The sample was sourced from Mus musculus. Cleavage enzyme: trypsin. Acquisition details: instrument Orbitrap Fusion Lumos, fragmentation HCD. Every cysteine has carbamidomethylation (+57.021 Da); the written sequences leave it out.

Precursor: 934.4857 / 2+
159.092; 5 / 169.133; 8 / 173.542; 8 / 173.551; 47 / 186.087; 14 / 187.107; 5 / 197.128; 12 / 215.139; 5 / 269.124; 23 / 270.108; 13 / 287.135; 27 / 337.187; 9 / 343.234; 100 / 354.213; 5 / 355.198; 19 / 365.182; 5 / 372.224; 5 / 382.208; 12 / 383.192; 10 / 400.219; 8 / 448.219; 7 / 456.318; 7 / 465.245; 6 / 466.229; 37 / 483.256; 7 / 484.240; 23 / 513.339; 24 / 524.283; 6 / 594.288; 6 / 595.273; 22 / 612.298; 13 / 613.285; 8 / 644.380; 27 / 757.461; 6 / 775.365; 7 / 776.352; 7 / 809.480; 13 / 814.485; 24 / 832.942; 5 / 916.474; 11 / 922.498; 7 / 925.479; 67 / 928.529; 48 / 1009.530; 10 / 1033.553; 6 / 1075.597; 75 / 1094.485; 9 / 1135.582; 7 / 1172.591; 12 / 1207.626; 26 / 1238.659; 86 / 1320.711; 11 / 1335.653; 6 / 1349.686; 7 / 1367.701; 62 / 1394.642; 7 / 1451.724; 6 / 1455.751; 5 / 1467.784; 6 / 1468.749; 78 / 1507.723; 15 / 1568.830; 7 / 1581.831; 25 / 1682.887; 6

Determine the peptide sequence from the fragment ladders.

With m/z 934.4857 and charge 2+, the precursor has a neutral mass of 1866.957 Da.

The y series is read from the C-terminus and starts from water plus a proton (19.018):
y(n) 343.234: +324.216 = an unread stretch
y(n) 456.318: +113.084 = L/I
y(n) 513.339: +57.021 = G
y(n) 644.380: +131.041 = M
y(n) 757.461: +113.081 = L/I
y(n) 814.485: +57.024 = G
y(n) 928.529: +114.044 = N
y(n) 1075.597: +147.068 = F
y(n) 1238.659: +163.062 = Y
y(n) 1367.701: +129.042 = E
y(n) 1468.749: +101.048 = T
y(n) 1581.831: +113.082 = L/I
y(n) 1682.887: +101.056 = T
The whole peptide (MH+) lies 185.08 above the last y ion, matching possibly A + N, or G + Q (order not shown)

Reading the b ions from the N-terminus, with a proton (1.007) as the start:
b2 186.087: +185.080 = possibly A + N, or G + Q (order not shown)
b3 287.135: +101.048 = T
b4 400.219: +113.084 = L/I

These singly charged ions give only part of the sequence: <185.080>TLTEYFNGLMGL<324.216>. L = Leu or Ile.

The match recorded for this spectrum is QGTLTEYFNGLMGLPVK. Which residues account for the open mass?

The gap of 185.080 is QG, calculated 185.080.
The gap of 324.216 is PVK, calculated 324.216.
Whole peptide: calculated 1866.955 Da, measured 1866.957.

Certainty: confident
Ion assignments:
mz,ion
169.133,internal PV-CO
186.087,b2
197.128,internal PV
215.139,internal TL
269.124,b3-H2O
270.108,b3-NH3
287.135,b3
343.234,y3
372.224,a4
382.208,b4-H2O
383.192,b4-NH3
400.219,b4
456.318,y4
483.256,b5-H2O
484.240,b5-NH3
513.339,y5
612.298,b6-H2O
613.285,b6-NH3
644.380,y6
757.461,y7
775.365,b7-H2O
776.352,b7-NH3
814.485,y8
832.942,y15-H2O++
925.479,p-H2O++
928.529,y9
1075.597,y10
1094.485,b10-NH3
1238.659,y11
1349.686,y12-H2O
1367.701,y12
1394.642,b13-H2O
1451.724,y13-NH3
1468.749,y13
1507.723,b14-H2O
1581.831,y14
1682.887,y15